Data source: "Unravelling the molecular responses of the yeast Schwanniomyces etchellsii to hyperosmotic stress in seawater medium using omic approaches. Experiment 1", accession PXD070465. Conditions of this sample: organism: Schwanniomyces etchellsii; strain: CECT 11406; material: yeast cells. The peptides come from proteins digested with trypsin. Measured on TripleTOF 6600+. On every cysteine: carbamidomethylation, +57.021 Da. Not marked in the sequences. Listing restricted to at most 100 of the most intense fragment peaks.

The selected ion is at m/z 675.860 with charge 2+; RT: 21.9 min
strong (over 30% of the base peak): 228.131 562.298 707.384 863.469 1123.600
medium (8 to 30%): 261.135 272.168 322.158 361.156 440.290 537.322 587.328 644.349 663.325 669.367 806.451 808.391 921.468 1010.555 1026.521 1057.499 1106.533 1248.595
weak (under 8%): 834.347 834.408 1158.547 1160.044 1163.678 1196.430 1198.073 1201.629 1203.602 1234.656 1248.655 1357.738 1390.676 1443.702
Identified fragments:
  228.131 b2
  562.298 y10 2+
  644.349 b6
  707.384 y6
  806.451 y7
  863.469 y8
  1026.521 y9
  1123.600 y10
Putative peptide: LNPYGVGFVTQR - 90%
Formula: C62H95N17O17
Calculated mass: 1349.7092 Da
Share of listed intensity explained: 60%